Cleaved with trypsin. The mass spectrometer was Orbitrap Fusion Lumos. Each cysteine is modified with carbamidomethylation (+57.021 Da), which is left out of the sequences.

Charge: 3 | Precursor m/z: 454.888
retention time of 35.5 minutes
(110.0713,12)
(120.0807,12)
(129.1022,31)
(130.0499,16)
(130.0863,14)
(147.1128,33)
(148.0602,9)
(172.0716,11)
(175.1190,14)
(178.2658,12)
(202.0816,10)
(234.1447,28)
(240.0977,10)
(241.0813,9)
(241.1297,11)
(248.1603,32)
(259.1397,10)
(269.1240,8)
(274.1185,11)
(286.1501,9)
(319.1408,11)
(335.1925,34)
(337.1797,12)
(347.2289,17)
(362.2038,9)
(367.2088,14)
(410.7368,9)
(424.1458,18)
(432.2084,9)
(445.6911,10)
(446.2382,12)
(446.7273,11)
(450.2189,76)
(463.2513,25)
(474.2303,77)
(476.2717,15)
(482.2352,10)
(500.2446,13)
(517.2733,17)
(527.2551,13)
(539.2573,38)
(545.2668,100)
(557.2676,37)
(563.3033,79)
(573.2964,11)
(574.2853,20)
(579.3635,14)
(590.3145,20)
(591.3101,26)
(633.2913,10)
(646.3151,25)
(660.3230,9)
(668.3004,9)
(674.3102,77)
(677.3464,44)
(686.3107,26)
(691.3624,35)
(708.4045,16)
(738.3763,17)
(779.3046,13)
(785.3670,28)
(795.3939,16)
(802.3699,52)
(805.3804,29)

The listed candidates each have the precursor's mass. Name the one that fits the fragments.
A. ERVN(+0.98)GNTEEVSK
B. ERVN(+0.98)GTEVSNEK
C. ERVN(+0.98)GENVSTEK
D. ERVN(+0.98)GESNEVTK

Candidate D: ERVN(+0.98)GESNEVTK.

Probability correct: 0.99
Peaks accounted for: y1-H2O (129.1022); y1-NH3 (130.0863); y1 (147.1128); y2 (248.1603); b2-NH3 (269.1240); b2 (286.1501); y3 (347.2289); b3-H2O (367.2088); y8 2+ (432.2084); y4 (476.2717); b4-H2O (482.2352); b4 (500.2446); y10 2+ (539.2573); b5 (557.2676); y5 (590.3145); y6-NH3 (660.3230); b6-H2O (668.3004); y6 (677.3464); b6 (686.3107)